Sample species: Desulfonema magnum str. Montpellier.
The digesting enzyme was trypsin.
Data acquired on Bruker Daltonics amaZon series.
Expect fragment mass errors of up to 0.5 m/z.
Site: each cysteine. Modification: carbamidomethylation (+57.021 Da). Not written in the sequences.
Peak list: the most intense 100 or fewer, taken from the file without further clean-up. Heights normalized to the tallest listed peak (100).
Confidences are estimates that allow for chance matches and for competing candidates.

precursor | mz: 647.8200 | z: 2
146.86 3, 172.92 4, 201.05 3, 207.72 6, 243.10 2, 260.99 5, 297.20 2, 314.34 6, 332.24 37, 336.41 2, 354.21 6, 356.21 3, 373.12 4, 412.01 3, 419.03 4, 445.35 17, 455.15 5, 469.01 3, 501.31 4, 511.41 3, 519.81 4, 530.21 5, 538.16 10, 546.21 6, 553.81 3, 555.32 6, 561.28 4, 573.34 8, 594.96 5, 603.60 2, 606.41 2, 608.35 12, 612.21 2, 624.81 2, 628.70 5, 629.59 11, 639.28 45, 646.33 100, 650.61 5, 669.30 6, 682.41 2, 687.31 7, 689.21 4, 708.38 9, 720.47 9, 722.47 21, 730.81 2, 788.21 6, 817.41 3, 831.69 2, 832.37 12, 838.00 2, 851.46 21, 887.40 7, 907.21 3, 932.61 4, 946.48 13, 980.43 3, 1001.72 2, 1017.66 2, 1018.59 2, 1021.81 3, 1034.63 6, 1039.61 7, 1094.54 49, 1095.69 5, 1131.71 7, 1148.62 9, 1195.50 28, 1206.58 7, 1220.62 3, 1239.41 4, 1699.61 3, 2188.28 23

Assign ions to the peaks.
- 201.05: b2
- 243.10: y2-H2O
- 297.20: b3-H2O
- 314.34: y3-H2O
- 332.24: y3
- 445.35: y4
- 555.32: b5-H2O
- 573.34: b5
- 608.35: y5
- 639.28: precursor-H2O^2
- 669.30: b6-H2O
- 687.31: b6
- 722.47: y6
- 832.37: b7-H2O
- 851.46: y7
- 946.48: b8-NH3
- 980.43: y8
- 1034.63: b9
- 1094.54: y9
- 1095.69: y9+i
- 1148.62: b10
- 1195.50: y10

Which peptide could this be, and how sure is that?
VTNEENYIANK
How sure: confident
Not ruled out: n/a

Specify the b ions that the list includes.
b2, b5, b6, b9 and b10.